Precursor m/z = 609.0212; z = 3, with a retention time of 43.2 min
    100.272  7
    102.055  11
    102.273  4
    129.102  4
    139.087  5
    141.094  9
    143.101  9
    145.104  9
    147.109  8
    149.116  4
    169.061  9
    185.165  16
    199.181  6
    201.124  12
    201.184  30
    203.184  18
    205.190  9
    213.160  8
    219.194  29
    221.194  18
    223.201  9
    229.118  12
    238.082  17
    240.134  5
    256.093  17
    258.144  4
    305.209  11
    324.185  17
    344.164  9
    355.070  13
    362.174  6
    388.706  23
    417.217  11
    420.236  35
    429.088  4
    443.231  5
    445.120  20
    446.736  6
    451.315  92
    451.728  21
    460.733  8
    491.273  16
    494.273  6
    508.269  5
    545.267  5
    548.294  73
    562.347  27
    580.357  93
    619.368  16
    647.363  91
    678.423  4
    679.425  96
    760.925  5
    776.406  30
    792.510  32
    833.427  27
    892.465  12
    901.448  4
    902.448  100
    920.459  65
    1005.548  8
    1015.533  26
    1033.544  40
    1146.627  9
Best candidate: [iTRAQ8plex]-N[Deamidated]AGVEGSLIVEK[iTRAQ8plex] (prob. 0.99)
Modifications: an iTRAQ 8-plex tag on the N-terminus, deamidation on N1 and an iTRAQ 8-plex tag on K12; Calculated monoisotopic mass: 1824.0454 Da; Precursor error: -2.0 ppm; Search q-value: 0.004; Precursor neutral mass: 1824.042 Da
Peak annotations: b7-H2O = 902.448; y3 = 679.425; y2 = 580.357; y1 = 451.315; b4 = 647.363; b3 = 548.294; b7 = 920.459; b8 = 1033.544; b1 = 420.236; y4 = 792.510; b5 = 776.406; y2-H2O = 562.347; b6 = 833.427; b8-H2O = 1015.533; int(IV-CO) = 185.165; a4 = 619.368; b2 = 491.273; int(SL) = 201.124; int(VE) = 229.118; a7 = 892.465; Imm-E = 102.055; intact tag = 305.209; b9 = 1146.627; a8 = 1005.548; int(IV) = 213.160; int(GSL-H2O) = 240.134; int(GSL) = 258.144

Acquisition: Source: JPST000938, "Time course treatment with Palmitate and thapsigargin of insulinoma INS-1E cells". The biological material was derived from Rattus rattus. Sample details: material: INS-1E insulinoma cells; strain: INS-1E. Proteins were subjected to digestion with trypsin. Spectra from LTQ Orbitrap Velos, fragmentation method HCD.